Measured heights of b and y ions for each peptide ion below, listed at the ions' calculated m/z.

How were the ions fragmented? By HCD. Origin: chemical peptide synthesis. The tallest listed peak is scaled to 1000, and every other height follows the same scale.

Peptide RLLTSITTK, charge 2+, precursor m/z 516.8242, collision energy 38
147.113 <656> <y1>
248.160 <519> <y2>
270.192 <25> <b2>
349.208 <237> <y3>
383.277 <53> <b3>
393.248 <77> <b7(2+)>
484.324 <111> <b4>
571.356 <1000> <b5>
684.440 <550> <b6>
763.456 <24> <y7>
785.488 <389> <b7>
886.536 <149> <b8>

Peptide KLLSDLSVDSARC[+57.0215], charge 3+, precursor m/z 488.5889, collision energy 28
179.048 <32> <y1>
242.186 <12> <b2>
247.113 <23> <y4(2+)>
279.168 <2> <b5(2+)>
304.626 <24> <y5(2+)>
335.150 <43> <y2>
335.710 <6> <b6(2+)>
354.161 <31> <y6(2+)>
355.270 <39> <b3>
379.226 <35> <b7(2+)>
397.677 <4> <y7(2+)>
406.187 <121> <y3>
442.302 <18> <b4>
454.219 <2> <y8(2+)>
486.274 <4> <b9(2+)>
493.219 <386> <y4>
529.790 <2> <b10(2+)>
557.329 <214> <b5>
608.246 <1000> <y5>
643.359 <7> <b12(2+)>
670.413 <187> <b6>
707.314 <177> <y6>
757.445 <288> <b7>
794.346 <78> <y7>
856.514 <25> <b8>
907.430 <2> <y8>
971.541 <15> <b9>

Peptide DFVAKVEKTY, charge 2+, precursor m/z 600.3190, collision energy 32
182.081 <245> <y1>
263.103 <1000> <b2>
283.129 <385> <y2>
362.171 <422> <b3>
384.219 <69> <y6(2+)>
411.224 <156> <y3>
419.737 <105> <y7(2+)>
433.208 <142> <b4>
459.258 <14> <b8(2+)>
469.271 <219> <y8(2+)>
509.782 <208> <b9(2+)>
540.266 <121> <y4>
542.805 <103> <y9(2+)>
561.303 <42> <b5>
639.335 <135> <y5>
660.372 <173> <b6>
767.430 <197> <y6>
789.414 <128> <b7>
838.467 <366> <y7>
917.509 <76> <b8>
937.535 <145> <y8>
1018.557 <22> <b9>

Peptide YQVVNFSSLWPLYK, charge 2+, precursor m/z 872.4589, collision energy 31
147.113 <83> <y1>
292.129 <1000> <b2>
310.176 <169> <y2>
391.198 <352> <b3>
520.313 <706> <y4>
706.392 <157> <y5>
906.508 <100> <y7>
993.540 <204> <y8>
1140.609 <119> <y9>
1254.652 <253> <y10>
1353.720 <179> <y11>
1452.789 <121> <y12>

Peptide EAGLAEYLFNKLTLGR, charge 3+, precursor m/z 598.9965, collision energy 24
201.087 <40> <b2>
232.140 <41> <y2>
345.224 <42> <y3>
371.193 <36> <b4>
446.272 <72> <y4>
474.785 <69> <y8(2+)>
531.327 <176> <y9(2+)>
612.859 <280> <y10(2+)>
675.359 <89> <b12(2+)>
677.380 <508> <y11(2+)>
712.898 <1000> <y12(2+)>
769.440 <84> <y13(2+)>
782.424 <298> <b14(2+)>
797.951 <410> <y14(2+)>
833.470 <110> <y15(2+)>

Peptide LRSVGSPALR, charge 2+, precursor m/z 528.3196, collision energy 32
175.119 <1000> <y1>
270.192 <163> <b2>
288.203 <133> <y2>
456.293 <88> <y4>
513.314 <121> <b5>
600.346 <389> <y6>
697.399 <185> <b7>
699.415 <156> <y7>
768.436 <316> <b8>
786.447 <600> <y8>
881.520 <199> <b9>

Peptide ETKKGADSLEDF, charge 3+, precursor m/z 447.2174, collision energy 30
166.086 <1000> <y1>
231.098 <39> <b2>
281.113 <292> <y2>
365.690 <12> <b7(2+)>
409.206 <16> <b8(2+)>
465.748 <49> <b9(2+)>
487.287 <12> <b4>
530.269 <44> <b10(2+)>
587.783 <138> <b11(2+)>
615.346 <25> <b6>
730.373 <38> <b7>
817.405 <57> <b8>
930.489 <40> <b9>

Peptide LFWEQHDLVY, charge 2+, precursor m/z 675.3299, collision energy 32
182.081 <1000> <y1>
261.160 <554> <b2>
281.150 <320> <y2>
421.203 <7> <b6(2+)>
447.239 <85> <b3>
478.717 <371> <b7(2+)>
535.259 <50> <b8(2+)>
576.282 <143> <b4>
646.320 <163> <y5>
704.340 <104> <b5>
774.378 <49> <y6>
841.399 <81> <b6>
903.421 <73> <y7>
956.426 <992> <b7>
1069.510 <719> <b8>
1089.500 <241> <y8>
1168.579 <158> <b9>
1236.568 <47> <y9>

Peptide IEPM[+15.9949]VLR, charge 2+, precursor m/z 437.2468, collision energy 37
175.119 <683> <y1>
243.134 <355> <b2>
288.203 <342> <y2>
316.183 <1000> <y5(2+)>
387.271 <810> <y3>
534.307 <559> <y4>
631.360 <804> <y5>
760.402 <41> <y6>

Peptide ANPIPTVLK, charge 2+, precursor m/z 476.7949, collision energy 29
147.113 <22> <y1>
186.087 <275> <b2>
260.197 <28> <y2>
279.186 <33> <y5(2+)>
283.140 <49> <b3>
335.729 <4> <y6(2+)>
359.265 <22> <y3>
384.255 <365> <y7(2+)>
396.224 <10> <b4>
441.276 <14> <y8(2+)>
460.313 <15> <y4>
557.366 <1000> <y5>
670.450 <62> <y6>
767.503 <561> <y7>

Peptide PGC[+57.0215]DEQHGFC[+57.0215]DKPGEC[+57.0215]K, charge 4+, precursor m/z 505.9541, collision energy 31
147.113 <141> <y1>
155.081 <191> <b2>
295.634 <596> <y5(2+)>
307.143 <292> <y2>
315.112 <89> <b3>
359.681 <76> <y6(2+)>
412.653 <107> <b7(2+)>
430.139 <186> <b4>
436.186 <39> <y3>
441.164 <115> <b8(2+)>
445.525 <158> <y11(3+)>
488.212 <92> <y12(3+)>
493.208 <160> <y4>
497.210 <145> <y8(2+)>
510.203 <85> <b13(3+)>
514.698 <108> <b9(2+)>
531.226 <56> <y13(3+)>
559.182 <96> <b5>
569.568 <71> <y14(3+)>
570.744 <52> <y9(2+)>
590.260 <1000> <y5>
594.714 <85> <b10(2+)>
599.255 <397> <y10(2+)>
622.912 <151> <y15(3+)>
641.919 <624> <y16(3+)>
652.227 <380> <b11(2+)>
667.784 <219> <y11(2+)>
687.240 <123> <b6>
716.274 <111> <b12(2+)>
718.355 <70> <y6>
796.335 <44> <y13(2+)>
824.299 <62> <b7>
833.382 <107> <y7>
853.849 <110> <y14(2+)>